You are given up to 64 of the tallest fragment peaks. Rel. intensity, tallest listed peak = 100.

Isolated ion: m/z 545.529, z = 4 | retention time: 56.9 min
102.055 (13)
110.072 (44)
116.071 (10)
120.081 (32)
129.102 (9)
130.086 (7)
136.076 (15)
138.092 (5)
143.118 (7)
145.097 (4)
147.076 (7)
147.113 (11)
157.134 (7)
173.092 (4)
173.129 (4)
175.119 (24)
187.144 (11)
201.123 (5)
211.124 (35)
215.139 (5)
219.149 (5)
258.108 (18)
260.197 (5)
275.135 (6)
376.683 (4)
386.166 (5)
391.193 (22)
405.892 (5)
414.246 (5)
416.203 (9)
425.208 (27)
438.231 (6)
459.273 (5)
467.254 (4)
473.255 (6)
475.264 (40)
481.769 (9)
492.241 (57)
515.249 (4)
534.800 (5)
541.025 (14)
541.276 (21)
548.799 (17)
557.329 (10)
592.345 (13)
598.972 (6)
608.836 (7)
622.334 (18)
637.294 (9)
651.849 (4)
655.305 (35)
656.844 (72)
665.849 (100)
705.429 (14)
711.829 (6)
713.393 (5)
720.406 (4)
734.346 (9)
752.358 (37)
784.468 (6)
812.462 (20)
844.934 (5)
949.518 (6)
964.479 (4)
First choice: RGLSVEAVHFFSPPYTSER 99%
Molecular formula: C99H147N27O29 | Bond coverage: 12 of 18 | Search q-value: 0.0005 | Protein match: Probable tRNA sulfurtransferase (thiI, O34595) | Protein positions: 200-218 | Taxon: Bacillus subtilis | Neutral mass: 2178.087 Da
Ion assignments: 102.055 immonium E | 110.072 immonium H | 120.081 immonium F | 136.076 immonium Y | 173.129 internal-LS-CO | 175.119 y1 | 201.123 internal-LS | 376.683 y6 2+ | 391.193 y3 | 414.246 b4 | 416.203 y7-H2O 2+ | 425.208 y7 2+ | 475.264 b9 2+ | 492.241 y4 | 541.025 p-H2O 4+ | 541.276 p-NH3 4+ | 548.799 b10 2+ | 622.334 b11 2+ | 637.294 y5-H2O | 655.305 y5 | 656.844 b12-H2O 2+ | 665.849 b12 2+ | 713.393 b7 | 734.346 y6-H2O | 752.358 y6 | 784.468 a8 | 812.462 b8 | 949.518 b9

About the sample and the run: Source species: Bacillus subtilis subsp. subtilis str. 168. Experimental condition: strain: 168; material: cell debris (insoluble fraction); treatment: in-cell crosslinking with DSSO; fraction: SCX 14. Digestion enzyme: trypsin. Data acquired on Q Exactive HF.